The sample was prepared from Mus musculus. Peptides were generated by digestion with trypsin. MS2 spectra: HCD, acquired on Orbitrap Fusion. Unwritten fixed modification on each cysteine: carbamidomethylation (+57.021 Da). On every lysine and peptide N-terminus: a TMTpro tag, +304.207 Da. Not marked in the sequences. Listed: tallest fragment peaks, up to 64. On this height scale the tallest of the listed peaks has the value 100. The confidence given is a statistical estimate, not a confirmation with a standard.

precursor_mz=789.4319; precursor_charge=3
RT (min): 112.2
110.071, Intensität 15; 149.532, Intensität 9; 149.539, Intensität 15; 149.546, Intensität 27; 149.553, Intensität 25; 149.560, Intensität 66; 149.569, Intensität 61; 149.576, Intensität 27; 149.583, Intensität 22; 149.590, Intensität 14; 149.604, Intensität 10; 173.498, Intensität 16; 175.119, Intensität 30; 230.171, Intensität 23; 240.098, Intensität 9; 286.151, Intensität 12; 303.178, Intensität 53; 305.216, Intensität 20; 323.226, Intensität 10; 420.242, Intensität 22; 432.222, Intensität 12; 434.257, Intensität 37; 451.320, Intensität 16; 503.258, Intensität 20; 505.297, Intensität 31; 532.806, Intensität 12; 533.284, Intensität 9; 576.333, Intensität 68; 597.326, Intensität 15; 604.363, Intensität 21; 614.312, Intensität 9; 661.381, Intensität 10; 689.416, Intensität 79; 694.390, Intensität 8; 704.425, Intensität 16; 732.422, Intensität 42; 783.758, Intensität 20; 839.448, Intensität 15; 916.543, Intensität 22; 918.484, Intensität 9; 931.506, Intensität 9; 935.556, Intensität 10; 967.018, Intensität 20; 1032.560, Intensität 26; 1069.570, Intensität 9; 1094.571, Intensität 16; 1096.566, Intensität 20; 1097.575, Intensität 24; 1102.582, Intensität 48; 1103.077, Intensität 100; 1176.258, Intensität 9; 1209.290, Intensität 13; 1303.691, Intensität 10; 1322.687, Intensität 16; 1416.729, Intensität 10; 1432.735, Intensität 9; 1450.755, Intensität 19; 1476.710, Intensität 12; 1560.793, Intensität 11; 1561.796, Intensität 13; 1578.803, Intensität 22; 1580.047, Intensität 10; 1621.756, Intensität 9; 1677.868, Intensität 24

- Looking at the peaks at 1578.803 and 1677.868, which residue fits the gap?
  Observed difference: 99.065. Matching residue: valine (V). Residue mass: 99.068.

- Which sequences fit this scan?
  EAALVQQEEEKAEQR
How sure: very high, 99%

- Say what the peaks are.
  175.12: y1; 286.15: y2-17; 303.18: y2; 305.22: cleaved tag; 432.22: y3; 434.26: b1; 503.26: y4; 505.30: b2; 532.81: y6(2+); 576.33: b3; 597.33: y7(2+); 689.42: b4; 783.76: precursor-17(3+); 839.45: y11(2+); 916.54: b6; 931.51: y13(2+); 935.56: y5; 967.02: y14(2+); 1032.56: b13(2+); 1322.69: y8; 1432.74: y9-18; 1450.76: y9; 1560.79: y10-18; 1561.80: y10-18 iso1; 1578.80: y10; 1677.87: y11